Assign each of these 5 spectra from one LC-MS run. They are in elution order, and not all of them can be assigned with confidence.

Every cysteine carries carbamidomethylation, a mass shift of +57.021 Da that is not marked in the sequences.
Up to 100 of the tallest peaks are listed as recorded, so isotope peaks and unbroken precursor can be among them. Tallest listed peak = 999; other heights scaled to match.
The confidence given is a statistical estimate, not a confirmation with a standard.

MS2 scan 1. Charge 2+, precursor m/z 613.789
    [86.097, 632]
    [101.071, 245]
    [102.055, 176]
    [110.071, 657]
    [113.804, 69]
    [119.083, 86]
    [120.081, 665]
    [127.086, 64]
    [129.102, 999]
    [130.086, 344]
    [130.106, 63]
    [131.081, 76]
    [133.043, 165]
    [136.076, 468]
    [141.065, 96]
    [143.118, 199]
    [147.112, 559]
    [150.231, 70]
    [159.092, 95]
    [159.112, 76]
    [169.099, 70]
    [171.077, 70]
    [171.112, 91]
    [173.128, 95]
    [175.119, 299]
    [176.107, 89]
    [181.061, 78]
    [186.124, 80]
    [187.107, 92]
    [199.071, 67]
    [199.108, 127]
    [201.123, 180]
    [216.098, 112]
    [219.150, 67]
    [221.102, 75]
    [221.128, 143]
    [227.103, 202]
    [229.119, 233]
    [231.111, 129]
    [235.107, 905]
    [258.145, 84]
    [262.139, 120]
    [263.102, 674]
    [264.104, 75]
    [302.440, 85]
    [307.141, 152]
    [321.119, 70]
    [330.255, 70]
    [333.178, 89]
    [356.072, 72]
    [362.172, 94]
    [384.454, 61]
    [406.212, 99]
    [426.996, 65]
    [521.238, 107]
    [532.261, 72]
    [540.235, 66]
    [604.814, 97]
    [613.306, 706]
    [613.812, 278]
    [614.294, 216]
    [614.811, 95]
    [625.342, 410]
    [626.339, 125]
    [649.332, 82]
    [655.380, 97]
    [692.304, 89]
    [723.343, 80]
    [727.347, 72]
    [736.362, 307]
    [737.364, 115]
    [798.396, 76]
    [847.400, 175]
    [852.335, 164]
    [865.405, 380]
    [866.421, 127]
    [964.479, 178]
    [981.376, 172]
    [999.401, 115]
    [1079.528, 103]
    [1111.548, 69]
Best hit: DFVESKDVCK [99%]
Modified residues: only the fixed ones
Theoretical neutral mass: 1225.5649 Da
Termini: one end was not made by the enzyme
Residues the ladder does not order: none
Peak labels: 102.055 [Imm-E]; 120.081 [Imm-F]; 129.102 [y1-H2O]; 130.086 [y1-NH3]; 130.106 [y1-H2O isotope]; 133.043 [Imm-C(cam)]; 147.112 [y1]; 235.107 [a2]; 263.102 [b2]; 264.104 [b2 isotope]; 307.141 [y2]; 362.172 [b3]; 406.212 [y3]; 521.238 [y4]; 649.332 [y5]; 736.362 [y6]; 737.364 [y6 isotope]; 847.400 [y7-H2O]; 865.405 [y7]; 964.479 [y8]; 1111.548 [y9]

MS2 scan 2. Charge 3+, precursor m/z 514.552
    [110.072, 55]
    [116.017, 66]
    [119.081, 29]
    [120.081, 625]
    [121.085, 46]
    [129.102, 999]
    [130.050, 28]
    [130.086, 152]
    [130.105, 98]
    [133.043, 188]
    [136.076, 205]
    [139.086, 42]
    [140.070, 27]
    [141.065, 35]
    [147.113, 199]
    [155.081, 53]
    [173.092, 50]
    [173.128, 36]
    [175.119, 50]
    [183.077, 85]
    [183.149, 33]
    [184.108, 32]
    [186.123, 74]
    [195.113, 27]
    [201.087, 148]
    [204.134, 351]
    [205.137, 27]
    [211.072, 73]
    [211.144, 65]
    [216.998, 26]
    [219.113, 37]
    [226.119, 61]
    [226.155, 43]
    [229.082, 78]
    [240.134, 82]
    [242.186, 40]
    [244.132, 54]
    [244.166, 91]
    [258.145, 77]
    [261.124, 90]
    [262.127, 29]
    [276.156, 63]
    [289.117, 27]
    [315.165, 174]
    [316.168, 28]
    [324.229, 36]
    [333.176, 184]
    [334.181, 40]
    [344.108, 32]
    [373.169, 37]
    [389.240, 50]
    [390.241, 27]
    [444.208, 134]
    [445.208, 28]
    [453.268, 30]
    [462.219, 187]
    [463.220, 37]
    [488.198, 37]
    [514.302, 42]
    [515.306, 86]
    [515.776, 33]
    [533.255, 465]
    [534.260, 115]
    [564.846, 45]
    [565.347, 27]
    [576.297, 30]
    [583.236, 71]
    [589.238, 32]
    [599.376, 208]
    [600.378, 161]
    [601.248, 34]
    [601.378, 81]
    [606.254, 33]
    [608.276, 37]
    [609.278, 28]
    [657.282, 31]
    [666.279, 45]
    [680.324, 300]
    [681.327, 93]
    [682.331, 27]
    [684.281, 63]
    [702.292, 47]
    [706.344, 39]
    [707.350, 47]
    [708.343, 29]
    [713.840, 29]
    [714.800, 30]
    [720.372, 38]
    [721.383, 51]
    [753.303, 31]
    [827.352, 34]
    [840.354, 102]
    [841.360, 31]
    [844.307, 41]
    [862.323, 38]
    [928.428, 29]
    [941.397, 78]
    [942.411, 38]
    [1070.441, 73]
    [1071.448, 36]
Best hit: [Acetyl]-ADDKETCFAEEGK [90%]
Modified residues: acetylation on the N-terminus
Theoretical neutral mass: 1540.6352 Da
Residues the ladder does not order: none
Peak labels: 120.081 [Imm-F]; 121.085 [Imm-F isotope]; 129.102 [y1-H2O]; 130.086 [y1-NH3]; 130.105 [y1-H2O isotope]; 133.043 [Imm-C(cam)]; 147.113 [y1]; 186.123 [y2-H2O]; 201.087 [a2]; 204.134 [y2]; 205.137 [y2 isotope]; 211.072 [b2-H2O]; 219.113 [internal FA]; 229.082 [b2]; 240.134 [internal KE-H2O]; 258.145 [internal KE]; 315.165 [y3-H2O]; 316.168 [y3-H2O isotope]; 333.176 [y3]; 334.181 [y3 isotope]; 344.108 [b3]; 373.169 [internal DKE]; 444.208 [y4-H2O]; 445.208 [y4-H2O isotope]; 462.219 [y4]; 463.220 [y4 isotope]; 488.198 [internal DDKE]; 533.255 [y5]; 534.260 [y5 isotope]; 583.236 [b5-H2O]; 601.248 [b5]; 657.282 [y11 2+]; 680.324 [y6]; 681.327 [y6 isotope]; 682.331 [y6 2nd isotope]; 684.281 [b6-H2O]; 702.292 [b6]; 714.800 [y12 2+]; 840.354 [y7]; 841.360 [y7 isotope]; 844.307 [b7-H2O]; 862.323 [b7]; 941.397 [y8]; 1070.441 [y9]; 1071.448 [y9 isotope]

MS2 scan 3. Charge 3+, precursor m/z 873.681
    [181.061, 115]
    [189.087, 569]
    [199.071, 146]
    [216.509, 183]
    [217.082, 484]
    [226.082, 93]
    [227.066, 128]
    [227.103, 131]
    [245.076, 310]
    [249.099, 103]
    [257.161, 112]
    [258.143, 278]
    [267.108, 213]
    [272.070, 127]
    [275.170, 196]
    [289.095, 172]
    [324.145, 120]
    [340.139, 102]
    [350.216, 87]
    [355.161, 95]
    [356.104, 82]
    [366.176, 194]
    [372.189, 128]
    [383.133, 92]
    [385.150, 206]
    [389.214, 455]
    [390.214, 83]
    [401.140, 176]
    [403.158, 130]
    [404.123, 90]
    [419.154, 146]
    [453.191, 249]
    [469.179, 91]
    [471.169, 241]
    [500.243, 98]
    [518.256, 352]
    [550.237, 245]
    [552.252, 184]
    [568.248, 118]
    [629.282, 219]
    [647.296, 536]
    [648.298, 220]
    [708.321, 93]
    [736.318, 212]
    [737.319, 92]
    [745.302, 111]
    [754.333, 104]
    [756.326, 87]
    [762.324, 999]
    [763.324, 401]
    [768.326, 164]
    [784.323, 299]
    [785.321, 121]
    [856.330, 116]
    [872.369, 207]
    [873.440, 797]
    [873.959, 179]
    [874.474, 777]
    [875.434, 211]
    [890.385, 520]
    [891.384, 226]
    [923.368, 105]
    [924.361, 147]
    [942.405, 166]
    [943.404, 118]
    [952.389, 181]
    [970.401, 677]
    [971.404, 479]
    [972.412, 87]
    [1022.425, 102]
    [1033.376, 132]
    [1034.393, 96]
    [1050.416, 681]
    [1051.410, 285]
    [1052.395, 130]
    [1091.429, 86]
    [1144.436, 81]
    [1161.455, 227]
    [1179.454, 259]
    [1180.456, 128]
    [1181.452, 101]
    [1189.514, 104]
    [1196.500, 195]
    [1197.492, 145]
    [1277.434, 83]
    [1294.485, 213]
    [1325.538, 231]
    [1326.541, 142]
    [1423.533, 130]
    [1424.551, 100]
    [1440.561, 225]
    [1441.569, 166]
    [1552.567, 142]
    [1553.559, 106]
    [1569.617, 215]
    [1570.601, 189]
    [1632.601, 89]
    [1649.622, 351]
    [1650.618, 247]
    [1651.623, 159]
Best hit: DTWVEH[Oxidation]WPEEDECQDEENQK [60%]; alternatively DTWVEHW[Oxidation]PEEDECQDEENQK [25%]
Peak labels (best match): 189.087 [a2]; 199.071 [b2-H2O]; 217.082 [b2]; 227.066 [internal ED-H2O]; 227.103 [internal PE]; 245.076 [internal ED]; 257.161 [y2-H2O]; 258.143 [y2-NH3]; 275.170 [y2]; 289.095 [internal CQ]; 340.139 [internal H[Oxidation]W]; 372.189 [y3-NH3]; 385.150 [b3-H2O]; 389.214 [y3]; 390.214 [y3 isotope]; 403.158 [b3]; 404.123 [internal CQD]; 469.179 [internal EH[Oxidation]W]; 471.169 [internal PEED]; 500.243 [y4-H2O]; 518.256 [y4]; 568.248 [internal WVEH[Oxidation]]; 629.282 [y5-H2O]; 647.296 [y5]; 648.298 [y5 isotope]; 745.302 [y6-NH3]; 756.326 [a6]; 762.324 [y6]; 763.324 [y6 isotope]; 784.323 [b6]; 785.321 [b6 isotope]; 856.330 [b13-H2O 2+]; 890.385 [y7]; 891.384 [y7 isotope]; 942.405 [a7]; 943.404 [a7 isotope]; 952.389 [b7-H2O]; 970.401 [b7]; 971.404 [b7 isotope]; 972.412 [b7 2nd isotope]; 1033.376 [y8-NH3]; 1050.416 [y8]; 1161.455 [y9-H2O]; 1179.454 [y9]; 1180.456 [y9 isotope]; 1181.452 [y9 2nd isotope]; 1196.500 [b9]; 1294.485 [y10]; 1325.538 [b10]; 1326.541 [b10 isotope]; 1423.533 [y11]; 1440.561 [b11]; 1441.569 [b11 isotope]; 1552.567 [y12]; 1553.559 [y12 isotope]; 1569.617 [b12]; 1632.601 [y13-NH3]; 1649.622 [y13]; 1650.618 [y13 isotope]; 1651.623 [y13 2nd isotope]

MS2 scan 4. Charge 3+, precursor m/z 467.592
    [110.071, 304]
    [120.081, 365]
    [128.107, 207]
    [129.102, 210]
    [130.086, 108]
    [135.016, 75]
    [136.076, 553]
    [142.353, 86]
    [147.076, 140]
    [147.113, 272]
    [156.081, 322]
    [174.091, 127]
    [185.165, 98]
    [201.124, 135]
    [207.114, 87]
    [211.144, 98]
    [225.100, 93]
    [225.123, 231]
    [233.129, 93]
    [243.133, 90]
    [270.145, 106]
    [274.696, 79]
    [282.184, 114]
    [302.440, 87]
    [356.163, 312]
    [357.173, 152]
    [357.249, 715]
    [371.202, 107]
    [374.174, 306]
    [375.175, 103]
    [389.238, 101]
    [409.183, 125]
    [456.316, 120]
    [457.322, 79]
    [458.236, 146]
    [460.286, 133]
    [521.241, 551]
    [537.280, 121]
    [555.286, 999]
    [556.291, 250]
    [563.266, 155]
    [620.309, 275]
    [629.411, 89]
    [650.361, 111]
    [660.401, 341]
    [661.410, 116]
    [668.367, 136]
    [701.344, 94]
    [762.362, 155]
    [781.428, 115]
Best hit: [Acetyl]-LSMFVLLPSHSK [90%]
Modified residues: acetylation on the N-terminus
Theoretical neutral mass: 1399.7534 Da
Residues the ladder does not order: L1-S2, H10-S11
Peak labels: 110.071 [Imm-H]; 120.081 [Imm-F]; 128.107 [a1]; 129.102 [y1-H2O]; 130.086 [y1-NH3]; 147.113 [y1]; 211.144 [internal LP]; 225.100 [internal SH]; 225.123 [b2-H2O]; 243.133 [b2]; 356.163 [b3-H2O]; 371.202 [y3]; 374.174 [b3]; 375.175 [b3 isotope]; 409.183 [internal PSHS]; 458.236 [y4]; 521.241 [b4]; 537.280 [y5-H2O]; 555.286 [y5]; 556.291 [y5 isotope]; 620.309 [b5]; 650.361 [y6-H2O]; 668.367 [y6]

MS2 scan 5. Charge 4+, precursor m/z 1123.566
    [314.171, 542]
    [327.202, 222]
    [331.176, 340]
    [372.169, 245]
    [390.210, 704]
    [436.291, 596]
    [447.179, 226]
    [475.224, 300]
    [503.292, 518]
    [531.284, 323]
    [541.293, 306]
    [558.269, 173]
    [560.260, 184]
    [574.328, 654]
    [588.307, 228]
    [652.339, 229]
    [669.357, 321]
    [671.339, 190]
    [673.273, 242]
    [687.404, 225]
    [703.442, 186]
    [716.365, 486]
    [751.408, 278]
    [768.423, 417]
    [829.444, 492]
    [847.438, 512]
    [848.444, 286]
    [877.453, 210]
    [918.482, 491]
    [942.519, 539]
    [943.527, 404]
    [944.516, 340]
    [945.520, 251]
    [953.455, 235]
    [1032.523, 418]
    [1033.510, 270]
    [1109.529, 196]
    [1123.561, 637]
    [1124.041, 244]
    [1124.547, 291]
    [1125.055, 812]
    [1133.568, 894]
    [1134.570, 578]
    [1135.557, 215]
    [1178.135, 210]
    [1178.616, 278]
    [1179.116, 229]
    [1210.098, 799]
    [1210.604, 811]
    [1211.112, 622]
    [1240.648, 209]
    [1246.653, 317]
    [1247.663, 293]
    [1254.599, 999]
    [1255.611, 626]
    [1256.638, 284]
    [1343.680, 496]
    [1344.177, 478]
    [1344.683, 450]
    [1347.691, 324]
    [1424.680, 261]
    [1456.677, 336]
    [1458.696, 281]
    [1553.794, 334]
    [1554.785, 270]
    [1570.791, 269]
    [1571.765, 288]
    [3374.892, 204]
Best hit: VDVLNQVDWNAWLYSPGLPPIKPNYDM[Oxidation]TLTNACIALSQR selected as M+2 [80%]; alternatively anything else [20%]
Peak labels: 314.171 [b3]; 327.202 [internal VLN]; 390.210 [y3]; 436.291 [internal PPIK]; 503.292 [y4]; 541.293 [b5]; 574.328 [y5]; 652.339 [b6-NH3]; 669.357 [b6]; 687.404 [y6]; 751.408 [b7-NH3]; 768.423 [b7]; 829.444 [y7-H2O]; 847.438 [y7]; 848.444 [y7 isotope]; 918.482 [y8]; 1032.523 [y9]; 1133.568 [y10]; 1134.570 [y10 isotope]; 1210.098 [y21 2+]; 1210.604 [y21 2+ isotope]; 1211.112 [y21 2+ 2nd isotope]; 1246.653 [y11]; 1247.663 [y11 isotope]; 1254.599 [b11]; 1255.611 [b11 isotope]; 1343.680 [y24 2+]; 1344.177 [y24 2+ isotope]; 1344.683 [y24 2+ 2nd isotope]; 1347.691 [y12]; 1553.794 [b13]; 1554.785 [b13 isotope]; 1571.765 [b27 2+]

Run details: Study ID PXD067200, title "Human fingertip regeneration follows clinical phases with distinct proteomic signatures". Sample species: Homo sapiens. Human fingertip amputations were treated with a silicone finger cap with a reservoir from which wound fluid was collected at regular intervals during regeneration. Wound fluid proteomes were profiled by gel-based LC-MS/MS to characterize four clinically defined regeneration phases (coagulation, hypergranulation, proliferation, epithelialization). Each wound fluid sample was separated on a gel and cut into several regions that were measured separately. Sample details: material: wound fluid; clinical group: fingertip amputation wound; treatment: silicone finger cap. The digesting enzyme was trypsin. The instrument was Q Exactive HF.